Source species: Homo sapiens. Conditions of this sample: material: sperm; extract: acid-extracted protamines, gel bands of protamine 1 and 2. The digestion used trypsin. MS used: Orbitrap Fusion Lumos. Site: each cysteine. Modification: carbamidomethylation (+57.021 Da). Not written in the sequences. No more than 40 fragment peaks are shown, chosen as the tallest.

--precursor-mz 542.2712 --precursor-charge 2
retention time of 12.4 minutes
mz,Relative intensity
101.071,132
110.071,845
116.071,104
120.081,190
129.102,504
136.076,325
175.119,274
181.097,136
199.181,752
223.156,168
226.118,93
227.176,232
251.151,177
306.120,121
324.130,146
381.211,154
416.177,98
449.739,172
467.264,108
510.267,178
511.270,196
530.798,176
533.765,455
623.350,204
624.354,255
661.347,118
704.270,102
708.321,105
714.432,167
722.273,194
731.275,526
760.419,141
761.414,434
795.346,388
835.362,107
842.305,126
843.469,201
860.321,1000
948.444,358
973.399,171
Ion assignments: 110.071 Imm-H; 175.119 y1; 623.350 y5; 120.081 Imm-F; 510.267 y4; 324.130 b3; 760.419 y6; 306.120 b3-18
Putative peptide: EGHHITFSR (70%)